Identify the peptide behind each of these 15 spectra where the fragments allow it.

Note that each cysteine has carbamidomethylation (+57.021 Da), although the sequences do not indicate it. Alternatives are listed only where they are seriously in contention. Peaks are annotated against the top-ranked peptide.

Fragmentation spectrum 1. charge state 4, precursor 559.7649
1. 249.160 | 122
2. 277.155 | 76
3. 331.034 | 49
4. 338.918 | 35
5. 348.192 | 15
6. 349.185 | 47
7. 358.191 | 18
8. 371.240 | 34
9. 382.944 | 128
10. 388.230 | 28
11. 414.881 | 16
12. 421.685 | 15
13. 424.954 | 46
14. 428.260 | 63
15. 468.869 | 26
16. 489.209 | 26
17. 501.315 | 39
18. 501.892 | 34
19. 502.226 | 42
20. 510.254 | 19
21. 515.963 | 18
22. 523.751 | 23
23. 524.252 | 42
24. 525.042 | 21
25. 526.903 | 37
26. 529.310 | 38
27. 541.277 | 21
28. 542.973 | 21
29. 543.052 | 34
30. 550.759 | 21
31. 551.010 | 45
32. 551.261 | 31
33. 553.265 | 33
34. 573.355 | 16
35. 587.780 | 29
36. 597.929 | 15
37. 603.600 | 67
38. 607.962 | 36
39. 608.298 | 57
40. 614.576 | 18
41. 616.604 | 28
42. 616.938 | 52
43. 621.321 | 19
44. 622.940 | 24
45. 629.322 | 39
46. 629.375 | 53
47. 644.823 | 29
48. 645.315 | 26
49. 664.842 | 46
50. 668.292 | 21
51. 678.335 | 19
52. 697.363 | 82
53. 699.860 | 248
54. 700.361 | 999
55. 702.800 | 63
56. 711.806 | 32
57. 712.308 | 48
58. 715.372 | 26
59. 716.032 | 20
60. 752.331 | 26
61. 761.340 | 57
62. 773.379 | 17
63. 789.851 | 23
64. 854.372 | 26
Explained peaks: 371.240 (y(3)), 428.260 (y(4)), 529.310 (y(5)), 715.372 (y(7)), 358.191 (y(7)^2), 489.209 (b(7)^2), 668.292 (b(10)^2), 711.806 (b(11)^2), 761.340 (b(12)^2), 789.851 (b(13)^2), 526.903 (b(13)^3), 854.372 (b(14)^2), 603.600 (b(15)^3), 697.363 (y(7)-H2O), 349.185 (y(7)-H2O^2), 621.321 (y(12)-H2O^2), 702.800 (b(11)-H2O^2), 752.331 (b(12)-H2O^2), 712.308 (b(11)^2 iso1)
Potential peptides:
  FMHHYNFPNFSVGETGPVR: fairly confident, 90%

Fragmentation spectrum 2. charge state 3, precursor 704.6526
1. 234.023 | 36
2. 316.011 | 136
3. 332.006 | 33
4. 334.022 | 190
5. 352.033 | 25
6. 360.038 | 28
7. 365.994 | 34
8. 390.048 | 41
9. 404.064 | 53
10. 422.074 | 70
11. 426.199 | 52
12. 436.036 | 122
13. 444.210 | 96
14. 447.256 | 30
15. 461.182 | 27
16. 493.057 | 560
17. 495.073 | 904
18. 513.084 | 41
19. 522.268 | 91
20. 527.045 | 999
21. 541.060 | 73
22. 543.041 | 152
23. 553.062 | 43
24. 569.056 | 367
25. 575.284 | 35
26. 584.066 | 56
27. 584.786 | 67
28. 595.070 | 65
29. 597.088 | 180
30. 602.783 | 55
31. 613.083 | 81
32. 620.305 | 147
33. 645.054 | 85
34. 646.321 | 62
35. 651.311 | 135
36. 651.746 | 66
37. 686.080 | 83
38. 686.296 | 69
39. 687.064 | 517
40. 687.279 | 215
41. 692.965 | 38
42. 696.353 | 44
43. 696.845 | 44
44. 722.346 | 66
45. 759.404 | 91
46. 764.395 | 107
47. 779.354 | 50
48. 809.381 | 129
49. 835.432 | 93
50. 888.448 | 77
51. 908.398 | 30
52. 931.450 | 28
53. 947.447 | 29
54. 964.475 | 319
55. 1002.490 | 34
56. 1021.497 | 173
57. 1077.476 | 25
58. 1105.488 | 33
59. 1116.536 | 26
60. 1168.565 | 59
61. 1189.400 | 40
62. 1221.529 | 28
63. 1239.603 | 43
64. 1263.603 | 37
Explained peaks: 722.346 (y(8)), 779.354 (y(9)), 908.398 (y(10)), 1105.488 (b(9))
Potential peptides:
  SPEECEIFLVEGDSAGGSTK: tentative, 60%
  anything else: tentative, 40%

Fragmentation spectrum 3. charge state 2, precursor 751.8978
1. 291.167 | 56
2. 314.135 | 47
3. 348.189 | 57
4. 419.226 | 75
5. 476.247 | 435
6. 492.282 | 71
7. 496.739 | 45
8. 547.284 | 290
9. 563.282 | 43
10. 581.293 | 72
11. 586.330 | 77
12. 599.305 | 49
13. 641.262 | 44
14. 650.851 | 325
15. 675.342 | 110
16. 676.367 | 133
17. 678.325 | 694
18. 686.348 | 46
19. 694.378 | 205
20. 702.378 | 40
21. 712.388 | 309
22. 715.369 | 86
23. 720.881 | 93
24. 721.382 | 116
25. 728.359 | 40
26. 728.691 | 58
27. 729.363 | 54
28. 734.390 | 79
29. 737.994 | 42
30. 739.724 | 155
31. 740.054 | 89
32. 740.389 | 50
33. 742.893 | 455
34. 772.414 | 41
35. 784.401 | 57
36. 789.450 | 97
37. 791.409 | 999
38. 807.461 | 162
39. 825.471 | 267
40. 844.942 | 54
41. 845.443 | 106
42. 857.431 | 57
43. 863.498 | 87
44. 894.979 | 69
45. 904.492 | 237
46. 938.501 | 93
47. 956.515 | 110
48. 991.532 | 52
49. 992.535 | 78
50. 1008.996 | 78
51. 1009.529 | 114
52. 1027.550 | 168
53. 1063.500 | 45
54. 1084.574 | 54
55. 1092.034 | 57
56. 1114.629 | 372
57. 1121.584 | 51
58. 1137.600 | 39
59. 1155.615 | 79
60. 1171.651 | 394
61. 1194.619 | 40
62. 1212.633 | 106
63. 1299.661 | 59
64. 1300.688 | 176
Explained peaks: 291.167 (y(3)), 348.189 (y(4)), 419.226 (y(5)), 476.247 (y(6)), 547.284 (y(7)), 678.325 (y(8)), 791.409 (y(9)), 904.492 (y(10)), 1114.629 (y(12)), 1171.651 (y(13)), 586.330 (y(13)^2), 1300.688 (y(14)), 650.851 (y(14)^2), 599.305 (b(6)), 712.388 (b(7)), 825.471 (b(8)), 956.515 (b(9)), 1027.550 (b(10)), 1084.574 (b(11)), 1155.615 (b(12)), 1212.633 (b(13)), 1299.661 (b(14)), 314.135 (b(3)-H2O), 581.293 (b(6)-H2O), 694.378 (b(7)-H2O), 807.461 (b(8)-H2O), 938.501 (b(9)-H2O), 1137.600 (b(12)-H2O), 1194.619 (b(13)-H2O), 742.893 (precursor-H2O^2)
Potential peptides:
  TTEGPLLIMAGAGSGK: confident, 99%

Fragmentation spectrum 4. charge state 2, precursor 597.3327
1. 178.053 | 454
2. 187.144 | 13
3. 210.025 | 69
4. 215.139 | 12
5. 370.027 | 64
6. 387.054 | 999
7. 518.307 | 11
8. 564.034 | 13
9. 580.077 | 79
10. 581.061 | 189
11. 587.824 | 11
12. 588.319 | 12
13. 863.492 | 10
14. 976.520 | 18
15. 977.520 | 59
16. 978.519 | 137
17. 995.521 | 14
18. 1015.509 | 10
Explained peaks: 995.521 (y(8)), 977.520 (y(8)-H2O), 588.319 (precursor-H2O^2)
Potential peptides:
  VVNMIIDVYK: tentative, 60%
  anything else: tentative, 40%

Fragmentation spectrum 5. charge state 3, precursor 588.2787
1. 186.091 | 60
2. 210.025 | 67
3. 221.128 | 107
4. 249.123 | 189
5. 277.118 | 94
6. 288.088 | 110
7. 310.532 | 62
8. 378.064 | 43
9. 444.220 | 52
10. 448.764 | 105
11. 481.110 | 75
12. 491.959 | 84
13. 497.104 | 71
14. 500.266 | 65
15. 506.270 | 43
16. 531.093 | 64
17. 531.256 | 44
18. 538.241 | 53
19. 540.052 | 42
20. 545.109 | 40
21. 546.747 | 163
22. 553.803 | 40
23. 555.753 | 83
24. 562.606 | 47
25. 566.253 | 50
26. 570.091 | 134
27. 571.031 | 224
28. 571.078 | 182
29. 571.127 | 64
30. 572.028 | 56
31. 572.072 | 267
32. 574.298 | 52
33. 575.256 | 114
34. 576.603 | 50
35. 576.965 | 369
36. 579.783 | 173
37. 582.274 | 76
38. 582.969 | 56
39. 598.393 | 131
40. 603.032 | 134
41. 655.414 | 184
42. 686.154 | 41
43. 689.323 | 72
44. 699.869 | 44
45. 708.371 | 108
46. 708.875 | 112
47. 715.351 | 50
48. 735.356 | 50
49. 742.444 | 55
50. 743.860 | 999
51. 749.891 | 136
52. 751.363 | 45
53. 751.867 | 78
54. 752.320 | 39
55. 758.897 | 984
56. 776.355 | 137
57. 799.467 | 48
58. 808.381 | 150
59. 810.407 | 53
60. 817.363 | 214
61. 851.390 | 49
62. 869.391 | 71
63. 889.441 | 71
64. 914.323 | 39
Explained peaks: 553.803 (y(10)^2), 715.351 (y(12)^2), 743.860 (y(13)^2), 808.381 (y(14)^2), 277.118 (b(2)), 752.320 (b(13)^2), 249.123 (a(2)), 582.274 (precursor-H2O^3)
Potential peptides:
  FEGCYHGHSDSLLIK: fairly confident, 90%

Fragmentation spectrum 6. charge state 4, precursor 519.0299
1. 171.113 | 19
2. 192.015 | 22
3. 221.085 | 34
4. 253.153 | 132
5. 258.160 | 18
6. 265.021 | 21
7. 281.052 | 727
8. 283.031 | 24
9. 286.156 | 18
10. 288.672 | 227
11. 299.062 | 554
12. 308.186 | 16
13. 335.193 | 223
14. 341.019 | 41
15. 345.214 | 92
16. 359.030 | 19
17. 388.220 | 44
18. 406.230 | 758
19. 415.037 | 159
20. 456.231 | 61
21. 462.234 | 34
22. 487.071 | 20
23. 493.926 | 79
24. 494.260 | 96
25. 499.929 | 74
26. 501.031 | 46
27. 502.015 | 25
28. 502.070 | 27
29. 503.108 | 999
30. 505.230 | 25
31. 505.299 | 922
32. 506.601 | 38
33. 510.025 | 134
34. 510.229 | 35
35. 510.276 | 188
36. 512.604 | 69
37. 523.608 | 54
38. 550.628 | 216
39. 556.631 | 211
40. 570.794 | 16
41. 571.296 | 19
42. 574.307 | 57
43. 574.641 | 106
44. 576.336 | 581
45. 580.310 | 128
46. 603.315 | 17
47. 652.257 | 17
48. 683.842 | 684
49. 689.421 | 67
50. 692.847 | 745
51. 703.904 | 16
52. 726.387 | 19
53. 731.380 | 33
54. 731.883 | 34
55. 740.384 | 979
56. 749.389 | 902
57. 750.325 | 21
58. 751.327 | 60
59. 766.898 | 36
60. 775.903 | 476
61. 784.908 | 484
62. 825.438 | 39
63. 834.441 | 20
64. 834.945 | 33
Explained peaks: 335.193 (y(3)), 406.230 (y(4)), 505.299 (y(5)), 253.153 (y(5)^2), 576.336 (y(6)), 288.672 (y(6)^2), 689.421 (y(7)), 345.214 (y(7)^2), 703.904 (y(14)^2), 692.847 (b(13)^2), 462.234 (b(13)^3), 749.389 (b(14)^2), 499.929 (b(14)^3), 784.908 (b(15)^2), 523.608 (b(15)^3), 834.441 (b(16)^2), 556.631 (b(16)^3), 580.310 (b(17)^3), 388.220 (y(4)-H2O), 570.794 (b(11)-H2O^2), 683.842 (b(13)-H2O^2), 740.384 (b(14)-H2O^2), 775.903 (b(15)-H2O^2), 825.438 (b(16)-H2O^2), 171.113 (int AV), 571.296 (b(11)-H2O^2 iso1), 834.945 (b(16)^2 iso1)
Potential peptides:
  EADHTLLLHAGPEIAVASTK: fairly confident, 90%

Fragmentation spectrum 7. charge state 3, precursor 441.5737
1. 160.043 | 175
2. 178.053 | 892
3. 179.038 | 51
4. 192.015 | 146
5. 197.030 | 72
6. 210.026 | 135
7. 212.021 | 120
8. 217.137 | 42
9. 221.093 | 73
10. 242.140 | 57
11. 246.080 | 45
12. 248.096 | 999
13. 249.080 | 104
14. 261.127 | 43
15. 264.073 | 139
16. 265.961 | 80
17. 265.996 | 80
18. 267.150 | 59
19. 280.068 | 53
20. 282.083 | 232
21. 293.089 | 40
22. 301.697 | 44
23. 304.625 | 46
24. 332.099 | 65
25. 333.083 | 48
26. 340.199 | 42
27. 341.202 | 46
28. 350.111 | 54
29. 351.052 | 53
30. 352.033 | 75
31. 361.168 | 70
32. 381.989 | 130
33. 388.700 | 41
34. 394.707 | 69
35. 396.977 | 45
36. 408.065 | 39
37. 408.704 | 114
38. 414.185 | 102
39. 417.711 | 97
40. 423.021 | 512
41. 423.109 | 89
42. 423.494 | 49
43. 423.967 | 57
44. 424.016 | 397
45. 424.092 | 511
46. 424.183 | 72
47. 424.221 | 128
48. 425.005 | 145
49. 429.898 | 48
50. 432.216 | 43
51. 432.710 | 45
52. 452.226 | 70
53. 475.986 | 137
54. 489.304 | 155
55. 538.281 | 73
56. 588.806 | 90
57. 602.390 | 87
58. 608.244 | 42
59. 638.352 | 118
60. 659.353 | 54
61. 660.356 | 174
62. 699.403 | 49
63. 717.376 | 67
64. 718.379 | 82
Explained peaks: 489.304 (y(4)), 602.390 (y(5)), 301.697 (y(5)^2), 608.244 (b(6)), 304.625 (b(6)^2), 361.168 (b(7)^2), 417.711 (b(8)^2), 538.281 (b(10)^2), 588.806 (b(11)^2), 408.704 (b(8)-H2O^2)
Potential peptides:
  SHPNGDLLQLTK: fairly confident, 90%

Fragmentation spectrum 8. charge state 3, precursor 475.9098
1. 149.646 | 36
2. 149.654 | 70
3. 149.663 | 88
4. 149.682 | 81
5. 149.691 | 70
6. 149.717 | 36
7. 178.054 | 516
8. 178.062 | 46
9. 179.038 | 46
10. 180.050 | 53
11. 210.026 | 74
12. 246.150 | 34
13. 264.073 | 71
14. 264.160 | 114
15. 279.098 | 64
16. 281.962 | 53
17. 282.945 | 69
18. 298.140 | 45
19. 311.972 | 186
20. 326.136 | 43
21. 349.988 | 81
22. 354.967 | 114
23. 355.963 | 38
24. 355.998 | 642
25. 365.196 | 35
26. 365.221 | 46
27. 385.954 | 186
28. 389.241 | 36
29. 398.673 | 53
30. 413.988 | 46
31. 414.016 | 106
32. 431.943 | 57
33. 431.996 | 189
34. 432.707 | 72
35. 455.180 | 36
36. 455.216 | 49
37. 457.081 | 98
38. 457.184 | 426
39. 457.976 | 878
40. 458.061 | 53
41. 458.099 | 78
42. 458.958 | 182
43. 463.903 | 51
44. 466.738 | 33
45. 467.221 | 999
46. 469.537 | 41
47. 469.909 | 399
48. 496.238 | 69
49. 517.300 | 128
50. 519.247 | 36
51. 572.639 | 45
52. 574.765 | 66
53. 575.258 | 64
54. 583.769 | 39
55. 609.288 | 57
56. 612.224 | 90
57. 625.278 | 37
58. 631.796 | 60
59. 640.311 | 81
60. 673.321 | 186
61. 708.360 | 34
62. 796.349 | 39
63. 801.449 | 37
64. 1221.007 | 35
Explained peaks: 389.241 (y(3)), 517.300 (y(4)), 801.449 (y(7)), 365.196 (b(4)), 496.238 (b(5)), 625.278 (b(6)), 796.349 (b(8)), 398.673 (b(8)^2), 455.216 (b(9)^2), 519.247 (b(10)^2), 583.769 (b(11)^2), 640.311 (b(12)^2), 574.765 (b(11)-H2O^2), 575.258 (b(11)-NH3^2), 631.796 (b(12)-NH3^2), 469.909 (precursor-H2O^3)
Potential peptides:
  HGVAMENGLQELK: confident, 99%

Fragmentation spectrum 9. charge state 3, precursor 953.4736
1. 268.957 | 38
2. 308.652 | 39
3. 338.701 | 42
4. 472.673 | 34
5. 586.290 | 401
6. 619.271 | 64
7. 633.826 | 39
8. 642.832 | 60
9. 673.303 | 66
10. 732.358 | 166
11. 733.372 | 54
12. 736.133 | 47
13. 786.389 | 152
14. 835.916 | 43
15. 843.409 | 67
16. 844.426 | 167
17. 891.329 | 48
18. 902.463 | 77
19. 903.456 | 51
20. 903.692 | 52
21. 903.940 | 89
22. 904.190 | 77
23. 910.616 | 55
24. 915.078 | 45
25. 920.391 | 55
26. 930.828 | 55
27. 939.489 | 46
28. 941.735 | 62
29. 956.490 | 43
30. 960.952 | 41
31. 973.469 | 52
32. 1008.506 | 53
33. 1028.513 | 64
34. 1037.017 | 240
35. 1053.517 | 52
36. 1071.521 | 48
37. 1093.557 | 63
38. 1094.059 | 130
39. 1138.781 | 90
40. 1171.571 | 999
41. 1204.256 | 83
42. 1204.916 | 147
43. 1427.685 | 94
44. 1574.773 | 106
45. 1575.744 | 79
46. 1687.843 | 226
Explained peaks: 973.469 (y(10)), 1171.571 (y(12)), 586.290 (y(12)^2), 642.832 (y(13)^2), 1008.506 (y(19)^2), 1037.017 (y(20)^2), 1093.557 (y(21)^2), 673.303 (b(6)), 786.389 (b(7)), 843.409 (b(8)), 956.490 (b(9)), 1071.521 (b(10)), 1427.685 (b(13)), 1574.773 (b(14)), 1687.843 (b(15)), 633.826 (y(13)-H2O^2), 1028.513 (y(20)-NH3^2), 1053.517 (b(10)-H2O), 1094.059 (y(21)^2 iso1)
Potential peptides:
  DTLEDVLGIDDIQFIPTGNGDVIDGAR: fairly confident, 90%

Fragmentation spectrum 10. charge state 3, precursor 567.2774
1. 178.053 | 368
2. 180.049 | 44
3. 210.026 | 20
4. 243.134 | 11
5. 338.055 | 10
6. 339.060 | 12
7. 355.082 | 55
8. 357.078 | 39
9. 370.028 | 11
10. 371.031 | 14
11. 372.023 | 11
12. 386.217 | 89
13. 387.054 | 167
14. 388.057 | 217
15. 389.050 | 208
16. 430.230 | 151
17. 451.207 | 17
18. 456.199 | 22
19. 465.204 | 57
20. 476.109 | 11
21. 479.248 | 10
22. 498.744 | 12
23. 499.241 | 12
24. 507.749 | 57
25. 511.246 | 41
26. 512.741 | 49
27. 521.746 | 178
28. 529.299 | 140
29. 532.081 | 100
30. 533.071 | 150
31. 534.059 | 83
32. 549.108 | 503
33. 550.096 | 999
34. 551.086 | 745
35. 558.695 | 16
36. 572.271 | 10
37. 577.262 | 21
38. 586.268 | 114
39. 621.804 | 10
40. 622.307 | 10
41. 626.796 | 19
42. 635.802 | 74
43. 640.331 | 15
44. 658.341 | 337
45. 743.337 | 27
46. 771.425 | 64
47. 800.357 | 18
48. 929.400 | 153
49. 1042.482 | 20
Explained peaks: 430.230 (y(4)), 529.299 (y(5)), 658.341 (y(6)), 771.425 (y(7)), 386.217 (y(7)^2), 479.248 (y(9)^2), 243.134 (b(2)), 743.337 (b(6)), 800.357 (b(7)), 929.400 (b(8)), 465.204 (b(8)^2), 1042.482 (b(9)), 521.746 (b(9)^2), 586.268 (b(10)^2), 635.802 (b(11)^2), 640.331 (y(6)-H2O), 456.199 (b(8)-H2O^2), 512.741 (b(9)-H2O^2), 577.262 (b(10)-H2O^2), 626.796 (b(11)-H2O^2)
Potential peptides:
  IEHDTFGEIEVPADK: confident, 99%

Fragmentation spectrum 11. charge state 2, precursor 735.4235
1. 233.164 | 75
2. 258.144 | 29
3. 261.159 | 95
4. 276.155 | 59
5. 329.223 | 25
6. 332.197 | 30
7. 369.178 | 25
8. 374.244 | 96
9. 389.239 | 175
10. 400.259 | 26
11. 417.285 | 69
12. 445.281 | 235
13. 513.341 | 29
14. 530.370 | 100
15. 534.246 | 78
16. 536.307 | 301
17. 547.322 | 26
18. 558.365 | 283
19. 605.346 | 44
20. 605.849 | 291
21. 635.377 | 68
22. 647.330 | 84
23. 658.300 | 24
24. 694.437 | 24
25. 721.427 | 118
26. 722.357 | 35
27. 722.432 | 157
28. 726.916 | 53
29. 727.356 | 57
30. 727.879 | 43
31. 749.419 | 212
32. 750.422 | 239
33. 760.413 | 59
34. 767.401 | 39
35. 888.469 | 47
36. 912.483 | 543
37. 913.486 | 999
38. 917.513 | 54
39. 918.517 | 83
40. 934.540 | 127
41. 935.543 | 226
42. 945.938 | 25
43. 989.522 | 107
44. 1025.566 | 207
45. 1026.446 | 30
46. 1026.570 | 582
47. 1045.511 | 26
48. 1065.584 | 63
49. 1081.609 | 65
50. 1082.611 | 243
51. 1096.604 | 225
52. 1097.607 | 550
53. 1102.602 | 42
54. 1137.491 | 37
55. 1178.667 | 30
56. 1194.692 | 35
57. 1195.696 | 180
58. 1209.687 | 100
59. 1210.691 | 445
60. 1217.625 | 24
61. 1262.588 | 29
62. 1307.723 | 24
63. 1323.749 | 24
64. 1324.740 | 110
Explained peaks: 276.155 (y(2)), 389.239 (y(3)), 536.307 (y(4)), 635.377 (y(5)), 749.419 (y(6)), 912.483 (y(7)), 1025.566 (y(8)), 1096.604 (y(9)), 1209.687 (y(10)), 605.346 (y(10)^2), 261.159 (b(2)), 374.244 (b(3)), 445.281 (b(4)), 558.365 (b(5)), 721.427 (b(6)), 934.540 (b(8)), 1081.609 (b(9)), 1194.692 (b(10)), 258.144 (y(2)-H2O), 917.513 (b(8)-NH3), 233.164 (a(2)), 417.285 (a(4)), 530.370 (a(5)), 726.916 (precursor-NH3^2)
Potential peptides:
  FLLALYNVFIEK: confident, 99%

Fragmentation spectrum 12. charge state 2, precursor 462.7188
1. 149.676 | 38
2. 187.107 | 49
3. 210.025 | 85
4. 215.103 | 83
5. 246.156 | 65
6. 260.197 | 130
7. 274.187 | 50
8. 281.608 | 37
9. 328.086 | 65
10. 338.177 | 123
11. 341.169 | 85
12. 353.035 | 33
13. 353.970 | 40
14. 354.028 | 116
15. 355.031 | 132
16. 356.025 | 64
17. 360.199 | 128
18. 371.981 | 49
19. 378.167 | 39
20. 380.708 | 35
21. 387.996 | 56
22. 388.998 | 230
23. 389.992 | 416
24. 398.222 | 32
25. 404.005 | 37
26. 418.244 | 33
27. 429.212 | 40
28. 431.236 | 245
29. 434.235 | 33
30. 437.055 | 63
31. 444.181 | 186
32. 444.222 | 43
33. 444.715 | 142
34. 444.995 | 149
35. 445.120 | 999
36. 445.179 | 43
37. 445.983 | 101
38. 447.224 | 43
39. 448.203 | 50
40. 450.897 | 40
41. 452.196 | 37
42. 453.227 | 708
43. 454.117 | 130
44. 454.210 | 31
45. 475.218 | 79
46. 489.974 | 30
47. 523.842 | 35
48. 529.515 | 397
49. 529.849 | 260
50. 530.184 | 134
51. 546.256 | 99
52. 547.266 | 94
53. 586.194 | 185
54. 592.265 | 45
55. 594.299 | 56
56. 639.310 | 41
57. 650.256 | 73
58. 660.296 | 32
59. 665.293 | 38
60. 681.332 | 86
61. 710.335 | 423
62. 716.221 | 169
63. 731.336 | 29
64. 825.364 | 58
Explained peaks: 448.203 (y(4)), 710.335 (y(6)), 825.364 (y(7)), 215.103 (b(2)), 378.167 (b(3)), 592.265 (b(5)), 187.107 (a(2)), 454.210 (precursor-NH3^2)
Potential peptides:
  VDYVDGEK: fairly confident, 90%

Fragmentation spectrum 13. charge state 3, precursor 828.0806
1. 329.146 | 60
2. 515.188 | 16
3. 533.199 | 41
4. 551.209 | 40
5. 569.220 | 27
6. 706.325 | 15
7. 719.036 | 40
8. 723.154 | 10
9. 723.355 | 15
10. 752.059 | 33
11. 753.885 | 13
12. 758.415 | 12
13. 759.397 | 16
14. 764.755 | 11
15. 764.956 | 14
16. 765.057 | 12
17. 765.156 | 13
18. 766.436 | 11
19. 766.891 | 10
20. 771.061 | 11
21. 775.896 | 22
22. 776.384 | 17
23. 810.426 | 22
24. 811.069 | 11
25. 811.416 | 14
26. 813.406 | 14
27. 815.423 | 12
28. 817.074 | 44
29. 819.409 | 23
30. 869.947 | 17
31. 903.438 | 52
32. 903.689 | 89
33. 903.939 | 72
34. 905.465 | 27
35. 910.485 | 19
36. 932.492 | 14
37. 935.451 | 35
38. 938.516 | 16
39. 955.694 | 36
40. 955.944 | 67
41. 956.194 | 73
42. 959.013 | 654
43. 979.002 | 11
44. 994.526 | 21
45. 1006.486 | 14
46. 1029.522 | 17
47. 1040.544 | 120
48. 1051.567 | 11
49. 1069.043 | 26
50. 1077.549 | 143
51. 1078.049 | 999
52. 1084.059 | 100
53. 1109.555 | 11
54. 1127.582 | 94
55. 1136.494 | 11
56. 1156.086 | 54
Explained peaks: 706.325 (y(6)), 819.409 (y(7)), 932.492 (y(8)), 1077.549 (y(19)^2), 329.146 (b(3)), 1069.043 (y(19)-NH3^2)
Potential peptides:
  NDVPTFAICHGPQILIDTDDLK: tentative, 60%
  anything else: tentative, 40%

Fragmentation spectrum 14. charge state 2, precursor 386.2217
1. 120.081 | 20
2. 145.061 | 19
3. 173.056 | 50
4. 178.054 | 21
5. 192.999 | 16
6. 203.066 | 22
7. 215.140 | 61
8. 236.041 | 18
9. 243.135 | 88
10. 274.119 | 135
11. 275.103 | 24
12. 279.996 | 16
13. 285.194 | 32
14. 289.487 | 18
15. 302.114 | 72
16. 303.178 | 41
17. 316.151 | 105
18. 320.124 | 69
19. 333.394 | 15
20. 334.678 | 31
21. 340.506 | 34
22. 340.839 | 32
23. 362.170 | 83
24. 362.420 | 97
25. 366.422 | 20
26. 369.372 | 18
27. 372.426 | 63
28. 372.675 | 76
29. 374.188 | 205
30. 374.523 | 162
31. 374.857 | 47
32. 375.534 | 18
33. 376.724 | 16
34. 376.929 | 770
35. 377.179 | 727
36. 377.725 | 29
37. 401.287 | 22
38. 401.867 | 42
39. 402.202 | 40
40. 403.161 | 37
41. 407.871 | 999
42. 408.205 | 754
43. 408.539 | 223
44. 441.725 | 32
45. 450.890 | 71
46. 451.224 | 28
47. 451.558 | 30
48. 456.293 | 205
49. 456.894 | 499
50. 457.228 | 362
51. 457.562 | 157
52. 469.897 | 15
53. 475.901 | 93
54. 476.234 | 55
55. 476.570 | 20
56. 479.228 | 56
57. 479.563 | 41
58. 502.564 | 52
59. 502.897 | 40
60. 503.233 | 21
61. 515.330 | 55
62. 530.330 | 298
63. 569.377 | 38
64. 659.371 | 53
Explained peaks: 456.293 (y(4)), 569.377 (y(5)), 285.194 (y(5)^2), 203.066 (b(2)), 316.151 (b(3))
Potential peptides:
  SDIPLAR: tentative, 55%
  anything else: tentative, 45%

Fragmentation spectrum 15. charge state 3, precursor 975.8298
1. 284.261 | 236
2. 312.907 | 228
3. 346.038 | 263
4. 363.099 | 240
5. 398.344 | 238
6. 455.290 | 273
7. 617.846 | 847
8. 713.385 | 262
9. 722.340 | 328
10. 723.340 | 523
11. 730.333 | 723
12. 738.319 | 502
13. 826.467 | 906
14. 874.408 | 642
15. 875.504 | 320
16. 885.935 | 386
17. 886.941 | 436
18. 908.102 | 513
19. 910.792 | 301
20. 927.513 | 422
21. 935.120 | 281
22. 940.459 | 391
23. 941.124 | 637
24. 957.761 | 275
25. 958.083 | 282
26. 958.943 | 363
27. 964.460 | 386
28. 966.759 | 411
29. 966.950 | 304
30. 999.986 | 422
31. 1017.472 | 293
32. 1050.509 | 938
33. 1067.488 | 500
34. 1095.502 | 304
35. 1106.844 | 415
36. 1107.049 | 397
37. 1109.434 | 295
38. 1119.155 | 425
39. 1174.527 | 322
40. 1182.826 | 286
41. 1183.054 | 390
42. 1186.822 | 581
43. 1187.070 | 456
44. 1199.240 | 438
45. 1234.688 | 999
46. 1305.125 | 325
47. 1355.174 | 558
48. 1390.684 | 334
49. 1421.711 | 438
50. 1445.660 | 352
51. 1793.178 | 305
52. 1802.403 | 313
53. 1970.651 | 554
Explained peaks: 875.504 (y(9)), 1234.688 (y(12)), 617.846 (y(12)^2), 999.986 (y(19)^2), 1050.509 (y(20)^2), 1107.049 (y(21)^2), 713.385 (b(8)), 826.467 (b(9)), 927.513 (b(10))
Potential peptides:
  TGDIAIAAITSCTNTSNPYVM[+15.9949]LGAGLVAK: tentative, 60%
  anything else: tentative, 40%

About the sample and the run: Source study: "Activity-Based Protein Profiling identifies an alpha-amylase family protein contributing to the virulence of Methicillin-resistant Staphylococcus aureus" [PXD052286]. The origin of the sample is Staphylococcus aureus. Live cells labelled with biotinylated probes (2 µM) or DMSO, lysed in RIPA, streptavidin enrichment, on-bead trypsin digestion, C18 cleanup; nanoLC C18 60 min gradient, Orbitrap Exploris 480 DDA Top20; Proteome Discoverer 2.5. Experimental condition: strain: USA300 JE2; material: cells; medium: tryptic soy agar with 100 mM MgCl2; time: 24 h growth; extract: streptavidin enrichment of probe-labelled proteins. Enzyme: trypsin. Method used for fragmentation: CID.